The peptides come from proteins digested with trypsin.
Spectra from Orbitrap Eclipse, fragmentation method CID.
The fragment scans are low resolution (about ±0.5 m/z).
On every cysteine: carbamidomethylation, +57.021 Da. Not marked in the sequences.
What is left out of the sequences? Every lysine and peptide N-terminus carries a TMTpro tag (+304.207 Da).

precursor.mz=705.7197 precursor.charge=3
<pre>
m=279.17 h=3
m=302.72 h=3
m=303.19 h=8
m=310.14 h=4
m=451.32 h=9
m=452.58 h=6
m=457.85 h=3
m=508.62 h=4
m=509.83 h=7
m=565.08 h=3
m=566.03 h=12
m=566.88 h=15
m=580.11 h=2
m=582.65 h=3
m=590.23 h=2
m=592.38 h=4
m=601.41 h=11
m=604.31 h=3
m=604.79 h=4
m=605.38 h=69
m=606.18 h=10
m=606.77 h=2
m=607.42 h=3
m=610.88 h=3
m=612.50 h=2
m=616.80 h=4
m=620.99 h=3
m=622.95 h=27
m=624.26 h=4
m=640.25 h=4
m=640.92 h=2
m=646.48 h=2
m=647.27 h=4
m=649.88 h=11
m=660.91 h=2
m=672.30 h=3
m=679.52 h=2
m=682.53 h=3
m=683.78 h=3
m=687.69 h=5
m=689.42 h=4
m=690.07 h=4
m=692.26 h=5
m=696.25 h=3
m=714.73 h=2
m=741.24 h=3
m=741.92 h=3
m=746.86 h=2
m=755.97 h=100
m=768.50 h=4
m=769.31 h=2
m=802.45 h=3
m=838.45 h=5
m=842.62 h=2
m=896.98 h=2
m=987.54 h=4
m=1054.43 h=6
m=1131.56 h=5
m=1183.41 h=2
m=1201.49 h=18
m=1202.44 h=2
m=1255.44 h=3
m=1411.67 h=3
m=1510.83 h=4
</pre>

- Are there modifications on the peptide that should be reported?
  No reportable modification.

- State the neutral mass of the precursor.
  The value is 2114.137 Da, the product of (m/z − 1.00728) and 3.

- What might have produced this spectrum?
  FEWDGDFPLVPGK
Est. probability: 0.99

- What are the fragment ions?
  b10^2 (755.97), y3 (605.38), b7 (1201.49), b8^2 (649.88), b7^2 (601.41), y1 (451.32), y3^2 (303.19), b6 (1054.43), b10 (1510.83), b9 (1411.67), y6^2 (457.85), b7+i (1202.44)

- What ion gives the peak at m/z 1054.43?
  m/z 1054.43 is labelled b6, which refers to the first 6 residues (FEWDGD), charge 1+.

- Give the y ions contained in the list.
  y1, y3 and y6.

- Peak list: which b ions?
  b6, b7, b8, b9 and b10.